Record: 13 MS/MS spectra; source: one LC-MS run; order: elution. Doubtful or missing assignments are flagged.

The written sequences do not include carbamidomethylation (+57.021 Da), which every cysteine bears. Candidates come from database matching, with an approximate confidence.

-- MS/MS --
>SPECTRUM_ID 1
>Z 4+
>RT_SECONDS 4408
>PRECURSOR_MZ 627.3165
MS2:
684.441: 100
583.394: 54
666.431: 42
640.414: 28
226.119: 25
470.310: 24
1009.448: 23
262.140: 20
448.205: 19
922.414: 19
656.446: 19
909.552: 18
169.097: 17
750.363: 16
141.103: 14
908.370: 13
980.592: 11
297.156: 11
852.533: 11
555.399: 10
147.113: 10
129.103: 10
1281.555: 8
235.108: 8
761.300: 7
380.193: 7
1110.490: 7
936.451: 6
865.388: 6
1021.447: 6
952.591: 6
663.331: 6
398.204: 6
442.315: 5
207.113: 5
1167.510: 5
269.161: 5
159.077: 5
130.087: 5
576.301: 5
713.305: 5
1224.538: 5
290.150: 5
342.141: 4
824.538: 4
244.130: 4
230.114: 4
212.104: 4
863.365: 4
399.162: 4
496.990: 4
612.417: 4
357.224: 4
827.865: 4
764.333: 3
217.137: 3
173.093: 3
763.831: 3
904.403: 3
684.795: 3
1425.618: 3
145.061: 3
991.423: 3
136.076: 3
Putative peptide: RVTLLTPAGATGSGGGTSGDSSKGEDK
Conf.: 0.99
Error: +2.5 ppm | Matched intensity: 84% | From protein: Regulator of nonsense transcripts 3B (UPF3B, Q9BZI7) | Position in protein: 13-39 | Measured neutral mass: 2505.237 Da
Annotated peaks: y(1)-H2O (129.103) | y(1)-NH3 (130.087) | internal PA-CO (141.103) | internal GS (145.061) | y(1) (147.113) | internal TG (159.077) | internal PA (169.097) | internal AT (173.093) | internal GAT-H2O (212.104) | internal PAG (226.119) | internal GAT (230.114) | y(2)-H2O (244.130) | y(2) (262.140) | internal PAGA (297.156) | b(3) (357.224) | internal PAGAT (398.204) | a(4) (442.315) | y(4) (448.205) | b(4) (470.310) | a(5) (555.399) | y(5) (576.301) | b(5) (583.394) | a(6) (656.446) | y(6) (663.331) | b(6)-H2O (666.431) | b(6) (684.441) | y(15)++ (684.795) | y(16)++ (713.305) | y(7) (750.363) | y(17)++ (763.831) | y(17)++ isotope (764.333) | a(8) (824.538) | y(19)++ (827.865) | b(8) (852.533) | y(8) (865.388) | y(9)-H2O (904.403) | b(9) (909.552) | y(9) (922.414) | a(10) (952.591) | b(10) (980.592) | y(10)-H2O (991.423) | y(10) (1009.448) | y(11) (1110.490) | y(12) (1167.510) | y(13) (1224.538) | y(14) (1281.555) | y(16) (1425.618)

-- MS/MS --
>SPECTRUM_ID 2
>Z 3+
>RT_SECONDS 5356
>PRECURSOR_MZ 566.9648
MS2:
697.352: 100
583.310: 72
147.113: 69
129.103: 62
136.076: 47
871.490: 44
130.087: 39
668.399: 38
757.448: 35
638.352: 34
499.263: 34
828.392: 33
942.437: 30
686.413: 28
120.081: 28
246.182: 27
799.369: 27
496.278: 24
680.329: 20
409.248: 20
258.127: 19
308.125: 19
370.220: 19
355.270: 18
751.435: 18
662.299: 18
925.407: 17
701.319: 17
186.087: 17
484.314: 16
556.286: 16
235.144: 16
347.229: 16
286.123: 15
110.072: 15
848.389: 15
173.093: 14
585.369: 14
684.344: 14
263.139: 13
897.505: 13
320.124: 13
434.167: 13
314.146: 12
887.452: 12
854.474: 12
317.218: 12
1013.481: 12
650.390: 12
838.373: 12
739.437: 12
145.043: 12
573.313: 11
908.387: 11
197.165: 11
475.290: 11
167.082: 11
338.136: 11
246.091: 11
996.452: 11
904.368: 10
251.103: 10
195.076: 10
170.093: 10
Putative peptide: KLIETTANMNSSYVK
Conf.: 0.99
Error: +4.0 ppm | Matched intensity: 64% | From protein: Transcriptional regulator ATRX (ATRX, P46100) | Position in protein: 358-372 | Measured neutral mass: 1697.873 Da
Annotated peaks: y(1)-H2O (129.103) | y(1)-NH3 (130.087) | imm(Y) (136.076) | y(1) (147.113) | internal TA (173.093) | internal AN (186.087) | internal YV-CO (235.144) | internal NM (246.091) | y(2) (246.182) | internal SY (251.103) | internal YV (263.139) | internal SSY-H2O (320.124) | internal SSY (338.136) | b(3) (355.270) | b(7)-H2O++ (370.220) | y(3) (409.248) | b(4) (484.314) | y(4) (496.278) | y(5) (583.310) | b(6)-H2O (668.399) | y(6)-NH3 (680.329) | b(6) (686.413) | y(6) (697.352) | b(7)-H2O (739.437) | b(7) (757.448) | y(7) (828.392) | b(8) (871.490) | y(8)-NH3 (925.407) | y(8) (942.437) | y(9)-NH3 (996.452) | y(9) (1013.481)

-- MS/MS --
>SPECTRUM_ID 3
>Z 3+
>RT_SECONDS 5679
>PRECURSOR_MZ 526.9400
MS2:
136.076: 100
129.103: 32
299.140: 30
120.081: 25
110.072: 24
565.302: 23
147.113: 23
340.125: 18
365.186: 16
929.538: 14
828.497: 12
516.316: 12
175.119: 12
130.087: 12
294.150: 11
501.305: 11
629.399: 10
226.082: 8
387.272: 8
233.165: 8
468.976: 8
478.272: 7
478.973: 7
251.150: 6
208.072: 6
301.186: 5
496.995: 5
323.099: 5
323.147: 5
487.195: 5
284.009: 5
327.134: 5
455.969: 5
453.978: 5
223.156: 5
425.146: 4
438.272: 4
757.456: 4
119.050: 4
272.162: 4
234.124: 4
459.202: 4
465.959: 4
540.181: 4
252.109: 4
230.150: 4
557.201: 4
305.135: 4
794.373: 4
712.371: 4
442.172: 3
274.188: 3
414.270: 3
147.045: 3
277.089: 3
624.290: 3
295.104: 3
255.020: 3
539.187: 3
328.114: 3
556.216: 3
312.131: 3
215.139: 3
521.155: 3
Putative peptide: YYANHTAQIEIVR as its M+1 isotope
Conf.: 0.75
Other candidates: YYAN[Deamidated]HTAQIEIVR, 0.15
Either deamidation, or the instrument picked a heavier isotope.
From protein: Inositol 1,4,5-trisphosphate-gated calcium channel ITPR2 (ITPR2, Q14571) | Position in protein: 2141-2153 | Measured neutral mass: 1577.798 Da (M+1 peak)
Annotated peaks (top candidate): imm(H) (110.072) | imm(Y) (136.076) | y(1) (175.119) | y(2) (274.188) | a(2) (299.140) | internal ANH (323.147) | b(2) (327.134) | y(3) (387.272) | y(4) (516.316) | y(5) (629.399) | y(6) (757.456) | y(7) (828.497) | y(8) (929.538)

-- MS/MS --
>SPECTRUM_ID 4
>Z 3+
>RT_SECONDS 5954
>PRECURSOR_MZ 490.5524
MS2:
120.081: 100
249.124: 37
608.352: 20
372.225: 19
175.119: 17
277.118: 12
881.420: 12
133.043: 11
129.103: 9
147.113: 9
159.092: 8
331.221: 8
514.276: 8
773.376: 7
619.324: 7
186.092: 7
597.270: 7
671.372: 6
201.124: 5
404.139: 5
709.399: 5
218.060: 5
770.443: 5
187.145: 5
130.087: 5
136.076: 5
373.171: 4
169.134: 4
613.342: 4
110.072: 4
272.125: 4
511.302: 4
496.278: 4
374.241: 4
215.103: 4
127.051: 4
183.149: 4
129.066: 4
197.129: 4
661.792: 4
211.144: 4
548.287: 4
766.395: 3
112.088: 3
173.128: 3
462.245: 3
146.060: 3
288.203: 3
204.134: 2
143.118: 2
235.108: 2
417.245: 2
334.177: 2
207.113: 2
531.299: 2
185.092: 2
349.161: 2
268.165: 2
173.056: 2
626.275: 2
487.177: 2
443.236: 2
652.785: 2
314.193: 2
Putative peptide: FECGWCVAERR
Conf.: 0.99
Error: +0.9 ppm | Matched intensity: 53% | From protein: Plexin-A1 (PLXNA1, Q9UIW2) | Position in protein: 826-836 | Measured neutral mass: 1468.635 Da
Annotated peaks: imm(R-NH3) (112.088) | imm(F) (120.081) | imm(C(cam)) (133.043) | imm(W) (159.092) | y(1) (175.119) | internal CG (218.060) | a(2) (249.124) | b(2) (277.118) | y(2)-NH3 (314.193) | y(2) (331.221) | internal CGW (404.139) | y(3)-NH3 (443.236) | y(4)-NH3 (514.276) | y(4) (531.299) | y(9)++ (597.270) | y(5)-NH3 (613.342) | y(10)-H2O++ (652.785) | y(10)++ (661.792) | y(6)-NH3 (773.376)

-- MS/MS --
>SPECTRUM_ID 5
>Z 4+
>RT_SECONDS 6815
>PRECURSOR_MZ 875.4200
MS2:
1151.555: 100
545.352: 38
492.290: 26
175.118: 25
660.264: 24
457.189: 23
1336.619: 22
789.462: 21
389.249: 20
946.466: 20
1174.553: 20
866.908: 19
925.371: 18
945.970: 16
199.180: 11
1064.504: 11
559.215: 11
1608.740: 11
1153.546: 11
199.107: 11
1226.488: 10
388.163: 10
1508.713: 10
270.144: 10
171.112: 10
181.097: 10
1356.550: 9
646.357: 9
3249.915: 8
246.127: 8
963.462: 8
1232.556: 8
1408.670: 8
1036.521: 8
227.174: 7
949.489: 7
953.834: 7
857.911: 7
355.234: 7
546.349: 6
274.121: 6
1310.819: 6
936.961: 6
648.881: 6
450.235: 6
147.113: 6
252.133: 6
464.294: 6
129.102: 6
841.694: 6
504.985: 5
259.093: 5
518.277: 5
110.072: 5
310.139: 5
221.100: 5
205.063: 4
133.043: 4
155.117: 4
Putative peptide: LLQHPSICSDPTEEPTALTAGQSTSETQEGGKK as its M+1 isotope
Conf.: 0.45
Other candidates: LLQHPSICSDPTEEPTALTAGQ[Deamidated]STSETQEGGKK, 0.45
Either deamidation, or the instrument picked a heavier isotope.
From protein: Tyrosine-protein kinase ABL2 (ABL2, P42684) | Position in protein: 992-1024 | Measured neutral mass: 3497.651 Da (M+1 peak)
Annotated peaks (top candidate): imm(H) (110.072) | y(1)-H2O (129.102) | imm(C(cam)) (133.043) | y(1) (147.113) | internal PT-CO (171.112) | internal PT-H2O (181.097) | internal PT (199.107) | a(2) (199.180) | b(2) (227.174) | internal IC-CO (246.127) | internal PTA-H2O (252.133) | internal EE (259.093) | internal PTA (270.144) | internal IC (274.121) | b(3) (355.234) | y(4) (389.249) | internal PTEE (457.189) | a(4) (464.294) | b(4) (492.290) | y(6) (646.357) | internal PSICSD (660.264) | b(7) (789.462) | y(19)-H2O++ (936.961) | y(19)++ (945.970) | y(19)++ isotope (946.466) | b(8) (949.489) | y(9) (963.462) | b(9) (1036.521) | y(10) (1064.504) | b(10) (1151.555) | y(13) (1336.619) | y(15) (1508.713)

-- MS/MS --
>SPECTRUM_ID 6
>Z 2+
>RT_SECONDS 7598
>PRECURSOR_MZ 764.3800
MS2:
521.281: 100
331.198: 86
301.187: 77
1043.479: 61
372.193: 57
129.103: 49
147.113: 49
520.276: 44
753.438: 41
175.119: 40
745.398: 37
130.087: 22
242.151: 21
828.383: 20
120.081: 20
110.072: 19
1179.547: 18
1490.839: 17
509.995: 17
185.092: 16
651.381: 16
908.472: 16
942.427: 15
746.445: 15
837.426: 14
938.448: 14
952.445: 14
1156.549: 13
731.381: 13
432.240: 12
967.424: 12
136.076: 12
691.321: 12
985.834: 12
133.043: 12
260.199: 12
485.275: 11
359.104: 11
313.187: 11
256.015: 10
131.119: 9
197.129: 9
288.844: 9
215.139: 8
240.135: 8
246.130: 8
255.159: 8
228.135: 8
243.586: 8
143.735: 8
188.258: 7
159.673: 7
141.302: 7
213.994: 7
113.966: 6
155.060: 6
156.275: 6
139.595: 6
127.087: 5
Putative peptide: [Gln->pyro-Glu]-QFILTNHDGSTPSK
Conf.: 0.99
Error: +5.8 ppm | Matched intensity: 42% | From protein: Nuclear receptor subfamily 2 group C member 1 (NR2C1, P13056) | Position in protein: 43-56 | Measured neutral mass: 1526.745 Da
Annotated peaks: imm(H) (110.072) | imm(F) (120.081) | y(1)-H2O (129.103) | y(1)-NH3 (130.087) | y(1) (147.113) | y(3)-H2O (313.187) | y(3) (331.198) | b(3) (372.193) | y(4) (432.240) | b(4) (485.275) | y(7) (691.321) | y(8) (828.383) | b(7) (837.426) | y(9) (942.427) | b(8) (952.445) | y(10) (1043.479) | y(11) (1156.549) | b(11)-H2O (1179.547)

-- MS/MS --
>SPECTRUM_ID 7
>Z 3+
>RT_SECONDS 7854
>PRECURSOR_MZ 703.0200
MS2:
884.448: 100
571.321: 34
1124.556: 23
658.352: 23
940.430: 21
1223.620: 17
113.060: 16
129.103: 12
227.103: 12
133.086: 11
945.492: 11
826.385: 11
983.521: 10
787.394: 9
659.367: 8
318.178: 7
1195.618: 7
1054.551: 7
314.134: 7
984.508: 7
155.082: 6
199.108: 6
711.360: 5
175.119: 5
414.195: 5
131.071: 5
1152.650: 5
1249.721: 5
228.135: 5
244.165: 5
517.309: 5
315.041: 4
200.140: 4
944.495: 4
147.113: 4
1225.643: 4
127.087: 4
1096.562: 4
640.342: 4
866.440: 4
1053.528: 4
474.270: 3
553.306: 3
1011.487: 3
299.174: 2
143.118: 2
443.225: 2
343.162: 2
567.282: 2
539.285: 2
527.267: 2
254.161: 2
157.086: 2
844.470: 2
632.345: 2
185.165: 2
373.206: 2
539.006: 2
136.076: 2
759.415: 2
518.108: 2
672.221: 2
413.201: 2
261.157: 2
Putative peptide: PRCPSLDNLAVPESPGVGGGK
Conf.: 0.90
Error: -6.9 ppm | Matched intensity: 74% | From protein: Histone-lysine N-methyltransferase 2D (KMT2D, O14686) | Position in protein: 2247-2267 | Measured neutral mass: 2106.038 Da
Annotated peaks: internal PG-CO (127.087) | y(1)-H2O (129.103) | y(1) (147.113) | internal PG (155.082) | internal PE-CO (199.108) | internal NL-CO (200.140) | internal PE (227.103) | internal NL (228.135) | b(2) (254.161) | y(3) (261.157) | internal NLA (299.174) | internal PES (314.134) | y(4) (318.178) | internal LDN (343.162) | internal PSLD (413.201) | b(3) (414.195) | y(6) (474.270) | b(9)++ (527.267) | internal PESPGV (567.282) | y(7) (571.321) | y(14)-H2O++ (632.345) | y(8)-H2O (640.342) | y(8) (658.352) | b(6) (711.360) | y(9) (787.394) | b(7) (826.385) | y(10)-H2O (866.440) | y(10) (884.448) | b(8) (940.430) | y(11) (983.521) | b(9) (1053.528) | y(12) (1054.551) | a(10) (1096.562) | b(10) (1124.556) | b(11) (1223.620)

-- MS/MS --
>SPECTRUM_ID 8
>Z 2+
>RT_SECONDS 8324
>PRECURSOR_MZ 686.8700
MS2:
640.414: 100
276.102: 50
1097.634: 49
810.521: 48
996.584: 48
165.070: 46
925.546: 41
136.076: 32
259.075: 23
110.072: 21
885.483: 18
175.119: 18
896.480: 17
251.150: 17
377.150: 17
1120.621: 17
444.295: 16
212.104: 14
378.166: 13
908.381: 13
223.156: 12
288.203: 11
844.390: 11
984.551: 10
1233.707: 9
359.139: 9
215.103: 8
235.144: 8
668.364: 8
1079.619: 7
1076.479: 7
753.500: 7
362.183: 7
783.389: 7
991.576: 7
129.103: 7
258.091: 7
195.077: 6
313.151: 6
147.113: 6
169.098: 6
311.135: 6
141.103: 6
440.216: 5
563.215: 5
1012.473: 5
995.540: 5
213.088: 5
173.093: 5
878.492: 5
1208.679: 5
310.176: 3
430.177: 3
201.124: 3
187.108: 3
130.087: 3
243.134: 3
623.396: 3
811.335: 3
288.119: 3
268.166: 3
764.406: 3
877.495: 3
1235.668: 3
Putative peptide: M[Oxidation]QTADGLPVGVLR
Conf.: 0.99
Error: +5.4 ppm | Matched intensity: 56% | From protein: La-related protein 6 (LARP6, Q9BRS8) | Position in protein: 458-470 | Measured neutral mass: 1371.725 Da
Annotated peaks: internal TA (173.093) | y(1) (175.119) | b(2)-CH4SO (212.104) | b(2)-H2O (258.091) | b(2)-NH3 (259.075) | internal GLP (268.166) | b(2) (276.102) | internal TAD (288.119) | y(2) (288.203) | b(3)-CH4SO (313.151) | b(3)-H2O (359.139) | b(3) (377.150) | b(4)-H2O (430.177) | y(4) (444.295) | b(5) (563.215) | y(6) (640.414) | y(7) (753.500) | y(8) (810.521) | y(9) (925.546) | y(10) (996.584) | y(11)-H2O (1079.619) | y(11) (1097.634)

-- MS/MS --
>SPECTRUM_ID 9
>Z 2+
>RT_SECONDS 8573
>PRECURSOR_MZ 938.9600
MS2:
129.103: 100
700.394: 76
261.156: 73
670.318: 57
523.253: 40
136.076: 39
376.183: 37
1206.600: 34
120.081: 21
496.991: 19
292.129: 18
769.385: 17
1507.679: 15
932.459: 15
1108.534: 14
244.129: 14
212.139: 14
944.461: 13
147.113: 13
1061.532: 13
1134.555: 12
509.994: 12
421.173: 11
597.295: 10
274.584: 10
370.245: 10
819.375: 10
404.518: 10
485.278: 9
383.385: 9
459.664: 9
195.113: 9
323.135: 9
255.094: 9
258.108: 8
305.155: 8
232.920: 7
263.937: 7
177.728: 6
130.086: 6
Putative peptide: KIQDEQTTYVFFDNK as its M+1 isotope
Conf.: 0.90
Matched intensity: 64% | From protein: Junctional adhesion molecule C (JAM3, Q9BX67) | Position in protein: 69-83 | Measured neutral mass: 1875.905 Da (M+1 peak)
Annotated peaks: imm(F) (120.081) | y(1)-H2O (129.103) | y(1)-NH3 (130.086) | imm(Y) (136.076) | y(1) (147.113) | y(2)-NH3 (244.129) | internal EQ (258.108) | y(2) (261.156) | b(3) (370.245) | y(3) (376.183) | b(4) (485.278) | y(4) (523.253) | b(5)-NH3 (597.295) | y(5) (670.318) | y(6) (769.385) | y(7) (932.459) | b(8) (944.461) | y(9) (1134.555) | b(10) (1206.600)

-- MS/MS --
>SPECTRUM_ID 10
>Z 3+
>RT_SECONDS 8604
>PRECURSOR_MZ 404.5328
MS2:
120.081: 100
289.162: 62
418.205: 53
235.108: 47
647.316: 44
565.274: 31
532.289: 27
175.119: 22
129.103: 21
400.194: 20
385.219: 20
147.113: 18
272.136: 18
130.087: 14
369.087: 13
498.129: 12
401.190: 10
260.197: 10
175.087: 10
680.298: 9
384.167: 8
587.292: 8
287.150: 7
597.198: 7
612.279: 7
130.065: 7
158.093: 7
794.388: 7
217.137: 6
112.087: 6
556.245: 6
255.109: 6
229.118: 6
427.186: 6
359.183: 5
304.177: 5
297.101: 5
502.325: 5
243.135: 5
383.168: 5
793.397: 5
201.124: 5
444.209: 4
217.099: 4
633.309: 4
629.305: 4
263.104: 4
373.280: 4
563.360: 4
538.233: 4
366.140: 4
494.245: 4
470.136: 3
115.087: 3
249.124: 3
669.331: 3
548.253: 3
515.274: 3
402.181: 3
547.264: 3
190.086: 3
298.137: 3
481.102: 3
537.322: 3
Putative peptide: DFRLDFENR
Conf.: 0.99
Error: +2.9 ppm | Matched intensity: 66% | From protein: Cytoplasmic dynein 2 heavy chain 1 (DYNC2H1, Q8NCM8) | Position in protein: 454-462 | Measured neutral mass: 1210.577 Da
Annotated peaks: imm(R-NH3) (112.087) | imm(F) (120.081) | y(1)-NH3 (158.093) | y(1) (175.119) | internal LD-CO (201.124) | internal LD (229.118) | a(2) (235.108) | b(2) (263.104) | y(2)-NH3 (272.136) | y(2) (289.162) | internal FR (304.177) | internal RLD (385.219) | y(3)-H2O (400.194) | b(3)-H2O (401.190) | b(3)-NH3 (402.181) | y(3) (418.205) | b(4) (532.289) | y(4)-H2O (547.264) | y(4) (565.274) | b(5)-H2O (629.305) | b(5) (647.316) | y(5) (680.298) | b(6) (794.388)

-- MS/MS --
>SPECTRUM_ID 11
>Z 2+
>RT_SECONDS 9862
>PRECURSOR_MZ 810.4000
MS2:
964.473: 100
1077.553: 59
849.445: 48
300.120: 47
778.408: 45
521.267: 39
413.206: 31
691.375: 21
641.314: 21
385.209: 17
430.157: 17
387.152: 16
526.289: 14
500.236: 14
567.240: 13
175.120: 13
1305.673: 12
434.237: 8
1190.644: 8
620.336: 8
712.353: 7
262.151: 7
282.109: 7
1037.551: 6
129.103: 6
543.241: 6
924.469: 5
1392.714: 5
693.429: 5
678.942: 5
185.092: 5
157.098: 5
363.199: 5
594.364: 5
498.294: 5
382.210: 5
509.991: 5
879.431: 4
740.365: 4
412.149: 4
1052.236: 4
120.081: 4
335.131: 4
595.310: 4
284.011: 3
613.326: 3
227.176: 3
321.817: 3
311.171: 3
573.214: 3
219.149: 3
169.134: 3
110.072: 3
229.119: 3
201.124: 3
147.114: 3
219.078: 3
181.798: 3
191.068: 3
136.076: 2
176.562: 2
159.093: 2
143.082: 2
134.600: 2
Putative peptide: [Carbamyl]-SPSDLLDASAVSATSR
Conf.: 0.99
Error: +3.5 ppm | Matched intensity: 74% | From protein: Syntaxin-10 (STX10, O60499) | Position in protein: 132-147 | Measured neutral mass: 1618.785 Da
Annotated peaks: internal PS-CO (157.098) | y(1) (175.120) | internal PS (185.092) | internal DL-CO (201.124) | internal LL (227.176) | internal DL (229.119) | y(2) (262.151) | internal PSD-H2O (282.109) | internal PSD (300.120) | y(3) (363.199) | b(4)-H2O (412.149) | internal PSDL (413.206) | b(4) (430.157) | y(4) (434.237) | y(5) (521.267) | internal PSDLL (526.289) | b(5) (543.241) | y(6) (620.336) | internal PSDLLD (641.314) | y(7) (691.375) | y(8) (778.408) | y(9) (849.445) | y(10) (964.473) | y(11) (1077.553) | y(12) (1190.644) | y(13) (1305.673) | y(14) (1392.714)

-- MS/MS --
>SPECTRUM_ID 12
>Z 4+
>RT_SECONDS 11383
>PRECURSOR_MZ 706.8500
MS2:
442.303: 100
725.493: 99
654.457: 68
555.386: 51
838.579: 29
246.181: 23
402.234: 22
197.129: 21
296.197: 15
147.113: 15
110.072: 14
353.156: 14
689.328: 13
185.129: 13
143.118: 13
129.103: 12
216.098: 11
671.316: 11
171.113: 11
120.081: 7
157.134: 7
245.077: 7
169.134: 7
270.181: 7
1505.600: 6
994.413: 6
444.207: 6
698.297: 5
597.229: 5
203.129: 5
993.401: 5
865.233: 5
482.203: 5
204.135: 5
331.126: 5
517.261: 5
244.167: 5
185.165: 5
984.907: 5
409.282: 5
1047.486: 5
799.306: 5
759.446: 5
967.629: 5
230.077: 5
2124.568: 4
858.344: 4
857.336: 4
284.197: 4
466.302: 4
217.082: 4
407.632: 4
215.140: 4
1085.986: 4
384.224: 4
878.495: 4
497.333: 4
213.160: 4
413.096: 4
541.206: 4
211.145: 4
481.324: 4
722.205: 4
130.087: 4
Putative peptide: TNHEDSDKDHSFLTNDELAVLPVVK as its M+1 isotope
Conf.: 0.75
Other candidates: TNHEDSDKDHSFLTN[Deamidated]DELAVLPVVK, 0.15
Either deamidation, or the instrument picked a heavier isotope.
From protein: Tyrosine-protein phosphatase non-receptor type 13 (PTPN13, Q12923) | Position in protein: 2161-2185 | Measured neutral mass: 2823.371 Da (M+1 peak)
Annotated peaks (top candidate): imm(H) (110.072) | imm(F) (120.081) | y(1)-H2O (129.103) | y(1)-NH3 (130.087) | internal AV-CO (143.118) | y(1) (147.113) | internal LA-CO (157.134) | internal PV-CO (169.134) | internal AV (171.113) | internal LA (185.129) | internal VL-CO (185.165) | internal PV (197.129) | internal LP (211.145) | internal VL (213.160) | internal LT (215.140) | b(2) (216.098) | internal ED-CO (217.082) | internal ND (230.077) | internal ED (245.077) | y(2) (246.181) | internal LAV (284.197) | internal PVV (296.197) | internal TND (331.126) | b(3) (353.156) | internal VLPV (409.282) | y(4) (442.303) | internal LTND (444.207) | b(4) (482.203) | y(5) (555.386) | b(5) (597.229) | y(6) (654.457) | y(7) (725.493) | y(8) (838.579) | y(9) (967.629) | b(17)-NH3++ (984.907) | b(17)++ (993.401)

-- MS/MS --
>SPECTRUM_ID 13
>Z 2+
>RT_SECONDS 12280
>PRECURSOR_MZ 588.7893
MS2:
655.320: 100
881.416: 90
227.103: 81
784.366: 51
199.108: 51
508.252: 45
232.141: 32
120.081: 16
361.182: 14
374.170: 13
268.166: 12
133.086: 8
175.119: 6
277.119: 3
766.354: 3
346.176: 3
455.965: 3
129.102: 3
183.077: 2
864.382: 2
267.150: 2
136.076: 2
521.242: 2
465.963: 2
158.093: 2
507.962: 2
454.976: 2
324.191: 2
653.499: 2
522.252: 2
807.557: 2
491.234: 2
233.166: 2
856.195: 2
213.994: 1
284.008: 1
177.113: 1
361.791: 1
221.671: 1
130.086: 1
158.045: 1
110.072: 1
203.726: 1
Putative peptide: [Gln->pyro-Glu]-QAIPEFFEGR
Conf.: 0.99
Error: +2.5 ppm | Matched intensity: 92% | From protein: Deubiquitinase MYSM1 (MYSM1, Q5VVJ2) | Position in protein: 392-401 | Measured neutral mass: 1175.564 Da
Annotated peaks: imm(F) (120.081) | y(1)-NH3 (158.093) | y(1) (175.119) | b(2) (183.077) | internal PE-CO (199.108) | internal PE (227.103) | y(2) (232.141) | a(3) (268.166) | internal EF (277.119) | y(3) (361.182) | internal PEF (374.170) | y(4) (508.252) | internal PEFF (521.242) | b(5) (522.252) | y(5) (655.320) | y(6)-H2O (766.354) | y(6) (784.366) | y(7)-NH3 (864.382) | y(7) (881.416)

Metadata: The biological source of the sample is Homo sapiens. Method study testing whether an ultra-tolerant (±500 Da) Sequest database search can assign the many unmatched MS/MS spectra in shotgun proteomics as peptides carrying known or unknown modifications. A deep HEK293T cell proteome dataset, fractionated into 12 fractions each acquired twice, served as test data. Experimental condition: strain: HEK293T; material: cells; method: Q Exactive, data-dependent MS/MS. Digested with trypsin. MS/MS fragmentation: HCD.